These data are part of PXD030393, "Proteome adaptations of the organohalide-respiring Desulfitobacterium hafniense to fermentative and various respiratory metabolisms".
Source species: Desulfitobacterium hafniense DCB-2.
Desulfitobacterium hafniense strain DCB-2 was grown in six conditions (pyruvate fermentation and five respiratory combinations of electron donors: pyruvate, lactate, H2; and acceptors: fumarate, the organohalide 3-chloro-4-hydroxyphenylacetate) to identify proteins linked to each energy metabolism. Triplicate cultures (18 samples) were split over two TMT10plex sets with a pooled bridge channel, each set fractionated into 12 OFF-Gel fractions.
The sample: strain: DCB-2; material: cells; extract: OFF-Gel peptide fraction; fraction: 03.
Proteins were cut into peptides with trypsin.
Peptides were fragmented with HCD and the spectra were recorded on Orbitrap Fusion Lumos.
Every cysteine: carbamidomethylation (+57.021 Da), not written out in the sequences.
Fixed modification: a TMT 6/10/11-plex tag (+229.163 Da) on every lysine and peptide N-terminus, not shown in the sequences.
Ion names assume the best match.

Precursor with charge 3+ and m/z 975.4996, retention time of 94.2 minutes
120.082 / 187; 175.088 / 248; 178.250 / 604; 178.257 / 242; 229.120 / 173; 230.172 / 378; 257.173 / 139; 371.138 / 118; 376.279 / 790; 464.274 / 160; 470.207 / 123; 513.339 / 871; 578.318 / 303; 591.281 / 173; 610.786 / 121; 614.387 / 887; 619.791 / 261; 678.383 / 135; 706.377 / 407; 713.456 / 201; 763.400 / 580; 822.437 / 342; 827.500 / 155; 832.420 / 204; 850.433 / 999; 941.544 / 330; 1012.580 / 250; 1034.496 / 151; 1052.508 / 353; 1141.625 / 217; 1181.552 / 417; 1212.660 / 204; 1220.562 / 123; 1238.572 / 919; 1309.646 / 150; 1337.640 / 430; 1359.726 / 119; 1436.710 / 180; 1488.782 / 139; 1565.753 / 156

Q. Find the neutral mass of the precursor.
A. 2923.477 Da, the result of (m/z minus 1.00728) times 3.

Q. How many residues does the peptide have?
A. Residue count: 22.

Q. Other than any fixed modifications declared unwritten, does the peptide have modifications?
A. Yes, as follows: oxidation on W7.

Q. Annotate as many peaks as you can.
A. 376.279 -> y1 +K, 513.339 -> y2 +H, 257.173 -> y2^2, 614.387 -> y3 +T, 713.456 -> y4 +V, 827.500 -> y5 +N, 941.544 -> y6 +N, 1012.580 -> y7 +A, 1141.625 -> y8 +E, 1212.660 -> y9 +A, 1359.726 -> y10 +F, 1488.782 -> y11 +E, 464.274 -> b2 +SF, 578.318 -> b3 +N, 706.377 -> b4 +Q, 763.400 -> b5 +G, 850.433 -> b6 +S, 1052.508 -> b7 +W[+15.9949], 1181.552 -> b8 +E, 1238.572 -> b9 +G, 1337.640 -> b10 +V, 1436.710 -> b11 +V, 1565.753 -> b12 +E, 832.420 -> b6-H2O, 1034.496 -> b7-H2O, 1220.562 -> b9-H2O, 678.383 -> a4, 822.437 -> a6, 1309.646 -> a10, 229.120 -> int(VE), 120.082 -> Imm-F, 230.172 -> intact tag

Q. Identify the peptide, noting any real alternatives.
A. SFNQGSW[+15.9949]EGVVEFAEANNVTHK [90%]

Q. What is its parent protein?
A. Basic membrane lipoprotein (Dhaf_2259, B8FSS9), residues 59 to 80.